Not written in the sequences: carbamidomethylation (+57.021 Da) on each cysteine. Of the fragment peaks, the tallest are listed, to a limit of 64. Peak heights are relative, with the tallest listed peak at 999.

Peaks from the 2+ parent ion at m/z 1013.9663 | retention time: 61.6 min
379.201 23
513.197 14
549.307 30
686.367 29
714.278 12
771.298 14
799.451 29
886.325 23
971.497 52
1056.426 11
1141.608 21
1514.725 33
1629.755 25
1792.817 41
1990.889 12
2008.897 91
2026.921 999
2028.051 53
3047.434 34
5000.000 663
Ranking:
1. SFYDSNGDGIGDIHGITMK (very strong, 99%)
Elemental formula: C87H131N23O31S | Precursor error: +3.9 ppm | Intensity explained: 61% | Precursor neutral mass: 2025.918 Da | Residues the ladder does not order: S1-F2, S5-N6, G9-I10, G11-D12, G15-I16, T17-K19
Assigned peaks:
379.201 23 y3
513.197 14 b4
549.307 30 y5
686.367 29 y6
714.278 12 b6
771.298 14 b7
799.451 29 y7
886.325 23 b8
971.497 52 y9
1056.426 11 b10
1141.608 21 y11
1514.725 33 y15
1629.755 25 y16
1792.817 41 y17
1990.889 12 none
2008.897 91 none
2026.921 999 p
2028.051 53 none
3047.434 34 none
5000.000 663 none

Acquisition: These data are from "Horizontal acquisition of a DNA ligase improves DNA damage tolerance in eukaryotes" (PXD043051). The sample analysed here came from Adineta vaga. Sample details: material: whole animal soluble protein extract. For digestion, trypsin was used. The mass spectrometer used for acquisition was timsTOF Pro.